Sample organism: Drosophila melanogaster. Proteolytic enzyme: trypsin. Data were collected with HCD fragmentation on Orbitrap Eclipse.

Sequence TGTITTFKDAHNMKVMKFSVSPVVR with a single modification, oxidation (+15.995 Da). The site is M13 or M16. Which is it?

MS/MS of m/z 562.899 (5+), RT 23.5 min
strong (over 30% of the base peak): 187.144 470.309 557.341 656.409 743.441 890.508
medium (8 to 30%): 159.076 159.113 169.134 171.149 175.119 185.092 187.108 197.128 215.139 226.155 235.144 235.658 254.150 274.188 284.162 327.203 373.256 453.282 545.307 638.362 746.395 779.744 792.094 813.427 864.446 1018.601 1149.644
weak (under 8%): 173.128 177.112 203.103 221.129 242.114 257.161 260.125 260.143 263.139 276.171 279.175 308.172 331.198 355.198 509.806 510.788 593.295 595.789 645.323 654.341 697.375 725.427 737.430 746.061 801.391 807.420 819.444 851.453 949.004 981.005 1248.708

Judged by y10 at 1149.644 and y11 at 1248.708, the fit is to M13 and not to M16. Site = M13; peptide = TGTITTFKDAHNM[Oxidation]KVMKFSVSPVVR.

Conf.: firm
Labelled peaks:
159.08 → b2
159.11 → int. SV-CO
169.13 → int. PV-CO
175.12 → y1
185.09 → int. SP
187.11 → int. SV
187.14 → int. TI-CO
197.13 → int. PV
203.10 → int. TT
215.14 → int. TI
235.66 → y4++
242.11 → b3-H2O
257.16 → y2-NH3
260.13 → b3
260.14 → int. MK
274.19 → y2
276.17 → int. FK
279.18 → y5++
284.16 → int. VSP
355.20 → b4-H2O
373.26 → y3
453.28 → y4-NH3
470.31 → y4
509.81 → y9++
557.34 → y5
654.34 → y17+++
656.41 → y6
725.43 → y7-H2O
743.44 → y7
746.06 → y19+++
746.40 → y19+++ isotope
779.74 → y20+++
819.44 → y14++
890.51 → y8
949.00 → y17-CH4SO++
981.01 → y17++
1018.60 → y9
1149.64 → y10
1248.71 → y11